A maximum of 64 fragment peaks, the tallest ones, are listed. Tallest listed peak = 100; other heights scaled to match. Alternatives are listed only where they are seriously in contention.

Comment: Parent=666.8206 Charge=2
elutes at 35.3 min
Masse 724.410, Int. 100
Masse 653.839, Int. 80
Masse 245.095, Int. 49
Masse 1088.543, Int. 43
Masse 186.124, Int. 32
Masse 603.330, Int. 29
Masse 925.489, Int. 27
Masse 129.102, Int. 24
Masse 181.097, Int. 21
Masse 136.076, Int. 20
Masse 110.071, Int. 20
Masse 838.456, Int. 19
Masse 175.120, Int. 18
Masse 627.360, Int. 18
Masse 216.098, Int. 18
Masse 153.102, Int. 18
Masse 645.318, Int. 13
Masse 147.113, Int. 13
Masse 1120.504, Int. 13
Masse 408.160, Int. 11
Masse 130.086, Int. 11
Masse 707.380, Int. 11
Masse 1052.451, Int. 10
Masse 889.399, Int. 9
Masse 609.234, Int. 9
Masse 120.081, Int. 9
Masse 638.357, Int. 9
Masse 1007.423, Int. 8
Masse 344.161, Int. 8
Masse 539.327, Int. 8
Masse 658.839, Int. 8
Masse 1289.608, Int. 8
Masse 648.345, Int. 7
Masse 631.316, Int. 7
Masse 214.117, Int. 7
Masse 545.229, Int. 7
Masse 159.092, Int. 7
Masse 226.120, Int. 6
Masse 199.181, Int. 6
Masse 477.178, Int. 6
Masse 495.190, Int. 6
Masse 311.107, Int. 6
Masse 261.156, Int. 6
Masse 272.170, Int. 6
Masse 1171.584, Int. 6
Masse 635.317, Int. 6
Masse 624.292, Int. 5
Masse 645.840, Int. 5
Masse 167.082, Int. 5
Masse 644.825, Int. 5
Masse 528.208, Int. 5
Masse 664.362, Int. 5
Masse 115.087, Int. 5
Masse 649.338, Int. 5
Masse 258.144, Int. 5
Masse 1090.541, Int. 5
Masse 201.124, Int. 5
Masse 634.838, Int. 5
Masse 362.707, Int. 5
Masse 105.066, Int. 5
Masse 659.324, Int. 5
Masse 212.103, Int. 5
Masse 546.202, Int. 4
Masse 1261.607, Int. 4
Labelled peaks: y1 +R at 175.120, y6 at 627.360, y7 +P at 724.410, y7++ at 362.707, y8 +N at 838.456, y9 +S at 925.489, y10 +Y at 1088.543, b2 +PM(ox) at 245.095, b3 +Y at 408.160, b4 +S at 495.190, b5 +N at 609.234, y7-NH3 at 707.380, y11-CH4SO at 1171.584, b2-CH4SO at 181.097, b3-CH4SO at 344.161, b4-H2O at 477.178, imm(Y) at 136.076
Sequence: PM(ox)YSNPPLNGAR
Match probability: 0.99
Modifications: oxidation on M2
Elemental formula: C57H89N17O18S
Theoretical neutral mass: 1331.6292 Da
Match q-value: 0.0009
Source protein: Aspartate aminotransferase, mitochondrial (GOT2, P00505)
Position in protein: 314-325
Species: Homo sapiens
Precursor neutral mass: 1331.627 Da
Stretches of unproven order: P1-M2, P7-A11

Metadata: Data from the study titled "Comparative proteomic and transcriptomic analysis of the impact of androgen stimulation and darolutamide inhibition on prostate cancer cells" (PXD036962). In terms of species, the sample is from Homo sapiens. Experimental condition: strain: VCaP; material: prostate cancer cell line. The digest was prepared with trypsin. Spectra were acquired by HCD fragmentation; the instrument was Q Exactive Plus.